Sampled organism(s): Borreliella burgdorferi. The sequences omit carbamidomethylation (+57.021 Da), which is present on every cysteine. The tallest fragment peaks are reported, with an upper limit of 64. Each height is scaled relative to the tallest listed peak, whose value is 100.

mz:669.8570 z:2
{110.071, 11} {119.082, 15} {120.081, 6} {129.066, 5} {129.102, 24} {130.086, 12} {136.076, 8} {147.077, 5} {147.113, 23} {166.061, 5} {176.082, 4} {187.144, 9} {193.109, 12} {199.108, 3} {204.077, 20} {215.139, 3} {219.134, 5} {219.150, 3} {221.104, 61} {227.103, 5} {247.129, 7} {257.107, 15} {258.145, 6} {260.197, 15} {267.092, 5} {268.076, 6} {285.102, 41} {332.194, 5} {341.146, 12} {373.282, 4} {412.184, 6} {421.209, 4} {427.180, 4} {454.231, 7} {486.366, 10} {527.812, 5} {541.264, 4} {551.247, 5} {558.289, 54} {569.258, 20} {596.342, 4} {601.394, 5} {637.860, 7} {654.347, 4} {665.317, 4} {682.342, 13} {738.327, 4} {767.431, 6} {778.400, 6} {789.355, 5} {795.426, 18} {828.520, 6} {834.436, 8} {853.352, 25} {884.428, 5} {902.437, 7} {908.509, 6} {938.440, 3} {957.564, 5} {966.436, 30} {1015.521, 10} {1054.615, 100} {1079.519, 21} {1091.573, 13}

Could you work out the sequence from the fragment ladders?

For precursor m/z 669.8570 and charge 2+: neutral mass 1337.699 Da.

y-ion series, C-terminus onward, starting at 19.018 (water plus a proton):
y1 147.113: +128.095 = K
y2 260.197: +113.084 = L/I
y3 373.282: +113.085 = L/I
y4 486.366: +113.084 = L/I
y5 601.394: +115.028 = D
y7 828.520: +227.126 = a gap that fits A + R, or L/I + N, or Q + V (order open)
y8 957.564: +129.044 = E
y9 1054.615: +97.051 = P
Taking the last y ion from MH+ leaves 284.09 = a gap that fits H + M(+15.99) (order open)

Beginning at a proton (1.007), read the b ions from the N-terminus:
b2 285.102: +284.095 = a gap that fits H + M(+15.99) (order open)
b 738.327: +453.225 = a gap, left open
b 853.352: +115.025 = D
b 966.436: +113.084 = L/I
b 1079.519: +113.083 = L/I
Delta mass, final b ion to full peptide (MH+ minus water): 241.18 = a gap that fits K + L/I (order open)

Reading, N- to C-terminus: [284.095 Da]PE[227.126 Da]DLLLK (unresolved stretches are given as masses). I and L are not distinguished.

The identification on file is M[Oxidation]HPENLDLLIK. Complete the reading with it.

M[Oxidation]H weighs 284.094, for the gap of 284.095.
NL weighs 227.127, for the gap of 227.126.
Peptide mass: 1337.701 Da (calculated).

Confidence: 0.99
Fragment ions:
1054.615 y9
221.104 b2-CH4SO
285.102 b2
966.436 b8
853.352 b7
129.102 y1-H2O
147.113 y1
1079.519 b9
569.258 int(PENLD)
260.197 y2
257.107 a2
682.342 int(PENLDL)
130.086 y1-NH3
341.146 int(PEN)
110.071 imm H
486.366 y4
1015.521 b9-CH4SO
454.231 int(PENL)
902.437 b8-CH4SO
637.860 prec-CH4SO 2+
828.520 y7
527.812 y9 2+
267.092 b2-H2O
957.564 y8
789.355 b7-CH4SO
227.103 int(PE)
601.394 y5
427.180 b7 2+
373.282 y3
596.342 y10 2+
738.327 b6
938.440 a8
199.108 int(PE-CO)